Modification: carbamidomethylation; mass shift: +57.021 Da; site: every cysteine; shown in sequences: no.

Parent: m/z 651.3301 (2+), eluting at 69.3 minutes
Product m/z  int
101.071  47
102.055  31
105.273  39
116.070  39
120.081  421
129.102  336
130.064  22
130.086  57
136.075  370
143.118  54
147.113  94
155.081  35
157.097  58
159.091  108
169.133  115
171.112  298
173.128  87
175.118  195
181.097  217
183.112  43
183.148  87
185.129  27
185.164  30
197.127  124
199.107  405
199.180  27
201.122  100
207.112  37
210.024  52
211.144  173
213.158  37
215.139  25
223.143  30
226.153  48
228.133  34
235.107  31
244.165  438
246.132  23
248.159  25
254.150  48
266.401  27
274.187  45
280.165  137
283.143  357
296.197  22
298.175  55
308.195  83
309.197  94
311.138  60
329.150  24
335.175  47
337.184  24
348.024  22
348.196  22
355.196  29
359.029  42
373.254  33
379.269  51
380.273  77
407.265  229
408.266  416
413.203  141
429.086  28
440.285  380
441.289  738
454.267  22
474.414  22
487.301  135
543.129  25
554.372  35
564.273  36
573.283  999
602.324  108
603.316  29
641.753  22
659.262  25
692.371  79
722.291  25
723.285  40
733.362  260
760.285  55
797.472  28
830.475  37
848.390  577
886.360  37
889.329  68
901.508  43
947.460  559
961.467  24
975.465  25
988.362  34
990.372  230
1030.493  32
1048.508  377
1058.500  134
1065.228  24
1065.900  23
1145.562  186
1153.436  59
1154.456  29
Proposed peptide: GVPTVDMDNVVR [99%]
Mods: none; Mass error: +0.9 ppm; Intensity explained: 37%; Measured neutral mass: 1300.646 Da; Order taken from the database: G1-V2
Matched peaks:
mz,ion
573.283,y_10++
848.390,y_7
947.460,y_8
1048.508,y_9
129.102,a_2
733.362,y_6
175.118,y_1
1145.562,y_10
413.203,internal PTVD
280.165,internal VPT-H2O
487.301,y_4
602.324,y_5
157.097,b_2
298.175,internal VPT
226.153,a_3
254.150,b_3
274.187,y_2
564.273,y_10-H2O++
373.254,y_3
1030.493,y_9-H2O
355.196,b_4
337.184,b_4-H2O
454.267,b_5

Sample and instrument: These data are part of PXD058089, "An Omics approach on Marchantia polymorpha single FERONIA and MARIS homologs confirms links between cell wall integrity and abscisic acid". The biological source of the sample is Marchantia polymorpha. The sample: run type: fraction series; material: thallus with rhizoids; pooled conditions: Tak-1, Tak-2, Mpfer-1, Mpmri-1; extract: strong cation exchange fractionation; fraction: SCX fraction 5. The protein sample was treated with trypsin for digestion. Note that the data were acquired on Q Exactive Plus with HCD fragmentation.